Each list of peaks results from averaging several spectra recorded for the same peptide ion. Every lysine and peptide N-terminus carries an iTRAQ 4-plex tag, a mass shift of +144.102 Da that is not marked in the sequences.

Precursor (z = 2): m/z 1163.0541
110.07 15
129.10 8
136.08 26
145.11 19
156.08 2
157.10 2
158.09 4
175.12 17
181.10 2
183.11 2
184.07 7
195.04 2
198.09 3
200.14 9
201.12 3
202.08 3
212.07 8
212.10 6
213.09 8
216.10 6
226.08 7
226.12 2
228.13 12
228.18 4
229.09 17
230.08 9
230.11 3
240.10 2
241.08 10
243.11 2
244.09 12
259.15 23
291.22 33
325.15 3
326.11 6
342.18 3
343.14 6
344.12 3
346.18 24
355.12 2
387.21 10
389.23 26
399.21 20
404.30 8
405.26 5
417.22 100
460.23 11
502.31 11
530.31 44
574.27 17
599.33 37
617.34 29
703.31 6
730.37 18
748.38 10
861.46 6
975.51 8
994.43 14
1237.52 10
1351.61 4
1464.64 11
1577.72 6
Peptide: NSAISMLNLNEYQENGNNR
Match confidence: 99%
Could also be: nothing close
Mods: only the fixed ones
Calculated mass: 2324.0937 Da
Identified fragments:
110.07 15 unassigned
129.10 8 unassigned
136.08 26 Y immonium
145.11 19 tag ion
156.08 2 unassigned
157.10 2 unassigned
158.09 4 y1-17
175.12 17 y1
181.10 2 unassigned
183.11 2 int. IS-18
184.07 7 unassigned
195.04 2 unassigned
198.09 3 unassigned
200.14 9 int. LN-28
201.12 3 int. IS
202.08 3 unassigned
212.07 8 unassigned
212.10 6 unassigned
213.09 8 unassigned
216.10 6 int. NE-28
226.08 7 int. NE-18
226.12 2 unassigned
228.13 12 int. LN
228.18 4 unassigned
229.09 17 int. NN
230.08 9 unassigned
230.11 3 unassigned
240.10 2 unassigned
241.08 10 unassigned
243.11 2 unassigned
244.09 12 int. NE
259.15 23 b1
291.22 33 unassigned
325.15 3 unassigned
326.11 6 unassigned
342.18 3 int. NLN
343.14 6 unassigned
344.12 3 unassigned
346.18 24 b2
355.12 2 unassigned
387.21 10 unassigned
389.23 26 a3
399.21 20 b3-18
404.30 8 unassigned
405.26 5 unassigned
417.22 100 b3
460.23 11 y4
502.31 11 a4
530.31 44 b4
574.27 17 y5
599.33 37 b5-18
617.34 29 b5
703.31 6 y6
730.37 18 b6-18
748.38 10 b6
861.46 6 b7
975.51 8 b8
994.43 14 y8
1237.52 10 y10
1351.61 4 unassigned
1464.64 11 y12
1577.72 6 y13

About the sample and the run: The material is from Plasmodium falciparum. These are HCD spectra.